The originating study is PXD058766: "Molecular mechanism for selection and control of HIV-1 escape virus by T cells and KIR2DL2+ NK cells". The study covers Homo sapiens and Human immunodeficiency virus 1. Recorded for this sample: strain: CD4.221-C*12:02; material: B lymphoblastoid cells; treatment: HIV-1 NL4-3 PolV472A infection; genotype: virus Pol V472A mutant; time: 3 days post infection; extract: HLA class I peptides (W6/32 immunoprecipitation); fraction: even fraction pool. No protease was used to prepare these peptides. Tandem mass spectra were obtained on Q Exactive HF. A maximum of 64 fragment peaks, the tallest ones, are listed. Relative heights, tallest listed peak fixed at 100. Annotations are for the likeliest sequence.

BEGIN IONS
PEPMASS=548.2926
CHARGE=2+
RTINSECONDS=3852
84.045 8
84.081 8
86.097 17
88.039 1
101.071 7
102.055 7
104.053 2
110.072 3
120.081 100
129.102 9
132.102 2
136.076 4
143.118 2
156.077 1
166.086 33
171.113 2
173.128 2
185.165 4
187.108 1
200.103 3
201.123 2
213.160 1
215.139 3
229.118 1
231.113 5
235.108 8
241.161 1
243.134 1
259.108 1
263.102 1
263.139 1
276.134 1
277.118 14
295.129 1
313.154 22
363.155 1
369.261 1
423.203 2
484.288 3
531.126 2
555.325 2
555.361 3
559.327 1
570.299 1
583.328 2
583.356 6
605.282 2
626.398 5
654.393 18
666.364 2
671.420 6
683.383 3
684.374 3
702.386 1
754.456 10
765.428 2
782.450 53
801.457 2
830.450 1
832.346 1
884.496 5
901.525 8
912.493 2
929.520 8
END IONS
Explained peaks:
166.086: y1+ +F
295.129: y2+ +E
243.134: b2+ +EI
702.386: b6+
801.457: b7+ +V
277.118: y2-H2O+
583.328: b5-H2O+
684.374: b6-H2O+
912.493: b8-H2O+
102.055: a1+
215.139: a2+
173.128: VT-CO internal
201.123: VT internal
229.118: VE internal
84.045: immonium E-H2O
84.081: immonium K-NH3
86.097: immonium L/I
104.053: immonium M
120.081: immonium F
Peptide call: EIKMVTVEF
Posterior probability: 98%
Alternatives: nothing close
Mods: none
Molecular formula: C50H82N10O15S
Theoretical neutral mass: 1094.5682 Da
Precursor mass error: +2.2 ppm
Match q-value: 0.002
From protein: Fermitin family homolog 2 (FERMT2, Q96AC1)
Residues: 620-628
Likely also present: VIRDVAQFF [z=2] - b2+ 213.160, y2+ 313.154, b3+ 369.261, b4+ 484.288, b5+ 583.356, b6+ 654.393, b7+ 782.450, b8+ 929.520